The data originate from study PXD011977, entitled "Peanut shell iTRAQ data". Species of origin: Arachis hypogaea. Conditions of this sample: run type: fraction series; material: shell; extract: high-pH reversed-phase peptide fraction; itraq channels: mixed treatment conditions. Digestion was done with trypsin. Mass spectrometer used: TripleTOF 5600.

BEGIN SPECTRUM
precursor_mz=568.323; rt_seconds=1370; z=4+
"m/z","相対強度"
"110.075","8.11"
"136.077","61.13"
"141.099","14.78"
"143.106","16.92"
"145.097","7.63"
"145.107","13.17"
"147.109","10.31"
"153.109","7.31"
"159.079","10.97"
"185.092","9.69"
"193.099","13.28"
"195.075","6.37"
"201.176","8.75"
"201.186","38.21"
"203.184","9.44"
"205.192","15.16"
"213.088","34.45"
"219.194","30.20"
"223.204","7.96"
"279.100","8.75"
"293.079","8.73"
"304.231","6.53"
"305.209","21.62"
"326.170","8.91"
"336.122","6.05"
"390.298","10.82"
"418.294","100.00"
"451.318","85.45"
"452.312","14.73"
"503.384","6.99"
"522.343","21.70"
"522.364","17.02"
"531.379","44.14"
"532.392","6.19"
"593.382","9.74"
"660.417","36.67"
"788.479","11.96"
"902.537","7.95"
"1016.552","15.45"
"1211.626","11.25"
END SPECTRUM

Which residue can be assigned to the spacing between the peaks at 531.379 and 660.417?
Observed 129.038, residue mass 129.043, matched to glutamate (E).

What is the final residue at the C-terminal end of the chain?
Lysine, symbol K.

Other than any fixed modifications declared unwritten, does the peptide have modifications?
Yes. Present: an iTRAQ 8-plex tag on the N-terminus and an iTRAQ 8-plex tag on K15.

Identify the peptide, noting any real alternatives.
(itraq8)-LLEQDNPDLGYDAAK(itraq8), very strong, 99%

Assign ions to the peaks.
451.32 = y(1); 593.38 = y(3); 418.29 = b(1); 531.38 = b(2); 660.42 = b(3); 788.48 = b(4); 1211.63 = b(8)-H2O; 390.30 = a(1); 503.38 = a(2); 185.09 = PD-CO internal; 213.09 = PD internal; 326.17 = PDL internal; 136.08 = imm(Y); 305.21 = cleaved tag

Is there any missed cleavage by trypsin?
No missed sites.

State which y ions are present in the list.
y1 and y3.

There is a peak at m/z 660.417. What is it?
The m/z 660.417 peak is b(3), meaning the first 3 residues (LLE), charge 1+.